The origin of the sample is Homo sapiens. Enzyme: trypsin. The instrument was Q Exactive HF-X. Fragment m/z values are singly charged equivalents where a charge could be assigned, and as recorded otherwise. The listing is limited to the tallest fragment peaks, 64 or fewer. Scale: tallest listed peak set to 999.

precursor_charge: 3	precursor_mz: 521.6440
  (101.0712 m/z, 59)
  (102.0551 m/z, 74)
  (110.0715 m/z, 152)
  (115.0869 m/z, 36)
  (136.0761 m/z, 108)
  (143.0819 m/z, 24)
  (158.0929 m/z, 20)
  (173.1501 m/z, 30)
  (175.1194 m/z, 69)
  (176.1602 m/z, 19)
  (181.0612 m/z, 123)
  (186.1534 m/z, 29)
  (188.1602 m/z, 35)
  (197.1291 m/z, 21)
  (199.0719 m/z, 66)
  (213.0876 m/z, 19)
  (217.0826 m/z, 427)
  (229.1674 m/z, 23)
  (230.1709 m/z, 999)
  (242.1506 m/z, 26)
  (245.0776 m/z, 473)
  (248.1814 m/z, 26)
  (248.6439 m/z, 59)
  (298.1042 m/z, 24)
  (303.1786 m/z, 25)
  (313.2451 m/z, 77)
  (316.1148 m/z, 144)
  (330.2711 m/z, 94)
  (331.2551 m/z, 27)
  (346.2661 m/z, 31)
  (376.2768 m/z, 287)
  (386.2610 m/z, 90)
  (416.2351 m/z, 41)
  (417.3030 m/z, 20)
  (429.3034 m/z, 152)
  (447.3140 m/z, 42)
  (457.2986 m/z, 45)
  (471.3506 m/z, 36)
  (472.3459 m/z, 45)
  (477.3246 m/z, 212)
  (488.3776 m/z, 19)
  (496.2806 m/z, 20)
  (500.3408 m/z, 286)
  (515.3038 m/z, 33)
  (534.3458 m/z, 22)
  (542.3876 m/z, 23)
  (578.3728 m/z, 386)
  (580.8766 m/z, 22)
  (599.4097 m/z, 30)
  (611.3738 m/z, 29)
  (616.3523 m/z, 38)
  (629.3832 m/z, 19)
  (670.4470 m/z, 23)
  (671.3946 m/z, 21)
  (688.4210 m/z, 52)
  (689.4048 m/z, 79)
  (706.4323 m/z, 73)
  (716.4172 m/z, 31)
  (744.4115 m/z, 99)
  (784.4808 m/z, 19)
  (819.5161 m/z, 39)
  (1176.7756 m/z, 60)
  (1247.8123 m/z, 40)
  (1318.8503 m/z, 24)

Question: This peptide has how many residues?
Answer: Its length is 10 residues.

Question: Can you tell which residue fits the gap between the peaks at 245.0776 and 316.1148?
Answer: The residue matching the gap of 71.0372 is alanine (A), residue mass 71.0371.

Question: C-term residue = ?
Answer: K (lysine).

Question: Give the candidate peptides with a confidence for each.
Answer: DEAAK(tmt)LQTTK(tmt) [near certain, 99%]

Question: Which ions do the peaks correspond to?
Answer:
101.0712: imm Q
102.0551: imm E
115.0869: internal AA-CO
143.0819: internal AA
217.0826: a2
230.1709: cleaved tag
242.1506: internal LQ
245.0776: b2
298.1042: b3-H2O
316.1148: b3
376.2768: y1
429.3034: internal AK(tmt)
471.3506: internal K(tmt)L
477.3246: y2
500.3408: internal AAK(tmt)
542.3876: internal AK(tmt)L
578.3728: y3
599.4097: internal K(tmt)LQ
629.3832: internal EAAK(tmt)
670.4470: internal AK(tmt)LQ
688.4210: y4-H2O
689.4048: y4-NH3
706.4323: y4
716.4172: a5
744.4115: b5
819.5161: y5
1176.7756: y6
1247.8123: y7
1318.8503: y8

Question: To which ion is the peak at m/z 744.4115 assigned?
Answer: m/z 744.4115 = b5; the first 5 residues (DEAAK), charge 1+.